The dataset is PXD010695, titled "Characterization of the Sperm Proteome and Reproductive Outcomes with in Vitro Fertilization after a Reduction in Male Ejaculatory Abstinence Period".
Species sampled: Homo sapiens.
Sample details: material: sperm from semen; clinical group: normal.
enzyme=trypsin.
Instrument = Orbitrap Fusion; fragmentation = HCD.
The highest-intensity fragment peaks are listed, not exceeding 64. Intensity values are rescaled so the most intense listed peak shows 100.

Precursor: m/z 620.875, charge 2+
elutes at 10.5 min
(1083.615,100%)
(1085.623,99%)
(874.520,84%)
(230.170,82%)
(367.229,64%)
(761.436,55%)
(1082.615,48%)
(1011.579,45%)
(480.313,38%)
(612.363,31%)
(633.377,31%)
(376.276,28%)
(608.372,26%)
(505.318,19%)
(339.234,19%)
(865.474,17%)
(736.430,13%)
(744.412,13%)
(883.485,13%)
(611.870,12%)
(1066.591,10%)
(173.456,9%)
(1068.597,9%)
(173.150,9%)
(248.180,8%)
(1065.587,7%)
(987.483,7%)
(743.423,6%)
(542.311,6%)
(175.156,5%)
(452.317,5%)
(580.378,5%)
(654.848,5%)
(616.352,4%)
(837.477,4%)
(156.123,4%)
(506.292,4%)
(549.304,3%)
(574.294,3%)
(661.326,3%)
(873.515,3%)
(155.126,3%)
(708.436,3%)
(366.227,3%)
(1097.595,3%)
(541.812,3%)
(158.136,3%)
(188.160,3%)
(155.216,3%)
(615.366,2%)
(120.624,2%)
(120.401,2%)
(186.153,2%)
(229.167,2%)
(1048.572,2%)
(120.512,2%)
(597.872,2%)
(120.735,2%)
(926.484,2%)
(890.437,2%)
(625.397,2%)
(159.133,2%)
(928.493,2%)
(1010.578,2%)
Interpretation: [TMT6plex]-HLQAGEK[TMT6plex]
Est. probability: 55%
Also possible: [TMT6plex]-LHQAGEK[TMT6plex] 15%
Two adjacent residues could be the other way round.
Precursor neutral mass: 1239.735 Da
Ions assigned, assuming the first: tag ion 230.170; a1 339.234; b1 367.229; y1 376.276; a2 452.317; b2 480.313; y2 505.318; a3 580.378; b3 608.372; precursor-H2O²⁺ 611.870; precursor-NH3²⁺ 612.363; y4-H2O 615.366; y4-NH3 616.352; y4 633.377; a5 708.436; b5 736.430; y5-H2O 743.423; y5-NH3 744.412; y5 761.436; a6 837.477; b6 865.474; y6 874.520